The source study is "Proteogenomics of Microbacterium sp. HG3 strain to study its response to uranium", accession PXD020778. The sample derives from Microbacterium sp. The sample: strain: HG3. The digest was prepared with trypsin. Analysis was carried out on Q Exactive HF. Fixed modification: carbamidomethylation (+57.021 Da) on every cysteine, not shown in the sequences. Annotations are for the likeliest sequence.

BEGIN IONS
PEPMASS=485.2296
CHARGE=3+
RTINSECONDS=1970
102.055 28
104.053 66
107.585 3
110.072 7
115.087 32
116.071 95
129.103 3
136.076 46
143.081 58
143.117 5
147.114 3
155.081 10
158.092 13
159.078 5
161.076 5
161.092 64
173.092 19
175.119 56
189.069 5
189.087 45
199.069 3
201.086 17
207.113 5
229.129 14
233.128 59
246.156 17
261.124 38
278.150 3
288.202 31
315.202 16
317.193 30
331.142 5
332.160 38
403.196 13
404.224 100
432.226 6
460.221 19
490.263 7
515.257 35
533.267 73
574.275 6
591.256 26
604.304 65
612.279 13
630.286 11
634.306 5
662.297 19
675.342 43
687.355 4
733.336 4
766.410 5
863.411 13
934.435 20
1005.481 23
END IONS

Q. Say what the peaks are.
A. y1 +R (175.119); y2 +A (246.156); y3 +A (317.193); y4 +S (404.224); y5 +E (533.267); y6 +A (604.304); y7 +A (675.342); y9 +GM (863.411); y10 +A (934.435); y11 +A (1005.481); b2 +ST (189.087); y1-NH3 (158.092); y2-NH3 (229.129); y5-H2O (515.257); b7-H2O (630.286); a2 (161.092); internal-AA-CO (115.087); internal-AA (143.081); internal-SA (159.078); internal-AE-CO (173.092); internal-GM (189.069); internal-AE (201.086); internal-PY-CO (233.128); internal-PY (261.124); internal-AAGM (331.142); internal-PYA (332.160); internal-PYAA (403.196); internal-PYAAG (460.221); internal-PYAAGM (591.256); imm E (102.055); imm M (104.053); imm Y (136.076)

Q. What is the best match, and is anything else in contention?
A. STPYAAGMAAESAAR (prob. 99%)

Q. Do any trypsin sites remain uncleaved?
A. None were missed.

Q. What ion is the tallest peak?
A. The ion at m/z 404.224 is y4, corresponding to the last 4 residues (SAAR), charge 1+.